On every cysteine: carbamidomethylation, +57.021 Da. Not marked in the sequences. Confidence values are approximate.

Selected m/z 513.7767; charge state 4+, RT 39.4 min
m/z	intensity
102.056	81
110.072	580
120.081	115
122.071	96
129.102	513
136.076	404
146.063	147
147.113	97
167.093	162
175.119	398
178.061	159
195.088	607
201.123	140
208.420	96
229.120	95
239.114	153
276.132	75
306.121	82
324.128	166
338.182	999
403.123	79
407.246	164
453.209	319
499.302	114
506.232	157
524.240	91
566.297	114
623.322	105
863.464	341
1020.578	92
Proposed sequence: GHEVTVLTHSKPSLIDYR
Certainty: confident, 99%
Modifications: none | Mass error: -1.1 ppm | Intensity explained: 74% | Bond coverage: 9 of 17 | From protein: UDP-glucuronosyltransferase 2A3 (UGT2A3, Q6UWM9) | Neutral mass: 2051.078 Da | Order taken from the database: G1-H2, V4-T5, L7-K11, P12-L14
Fragment ions: y2 (338.182); b2 (195.088); immonium H (110.072); immonium Y (136.076); y1 (175.119); y7 (863.464); y3 (453.209); b3 (324.128); a2 (167.093); b5-H2O (506.232); internal TH (239.114); internal VT (201.123); y4 (566.297); b6 (623.322); internal EV (229.120); b5 (524.240); b3-H2O (306.121); immonium E (102.056)

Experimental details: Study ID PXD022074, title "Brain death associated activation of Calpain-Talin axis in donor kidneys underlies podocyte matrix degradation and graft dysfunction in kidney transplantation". Species: Homo sapiens. Sample details: run type: fraction series; material: kidney cortex biopsy, pooled; fraction: gel slice 13. The proteins underwent trypsin digestion. The spectra were recorded on Q Exactive HF.